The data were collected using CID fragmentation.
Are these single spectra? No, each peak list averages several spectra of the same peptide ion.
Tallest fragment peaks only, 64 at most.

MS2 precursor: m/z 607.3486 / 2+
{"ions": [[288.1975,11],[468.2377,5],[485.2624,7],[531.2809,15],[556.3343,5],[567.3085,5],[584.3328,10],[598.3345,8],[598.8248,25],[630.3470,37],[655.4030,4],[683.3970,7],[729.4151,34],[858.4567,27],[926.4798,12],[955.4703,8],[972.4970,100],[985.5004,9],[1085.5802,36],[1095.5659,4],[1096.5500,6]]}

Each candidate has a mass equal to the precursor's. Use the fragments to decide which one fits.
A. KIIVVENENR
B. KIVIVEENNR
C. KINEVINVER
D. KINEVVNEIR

The answer is KINEVVNEIR, option D.

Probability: 99%
Peak assignments:
mz,ion
972.4970,y8
630.3470,y5
1085.5802,y9
729.4151,y6
858.4567,y7
598.8248,precursor-17^2
531.2809,y4
926.4798,b8
288.1975,y2
584.3328,b5
598.3345,precursor-18^2
955.4703,y8-17
683.3970,b6
485.2624,b4
556.3343,a5
468.2377,b4-17
567.3085,b5-17
655.4030,a6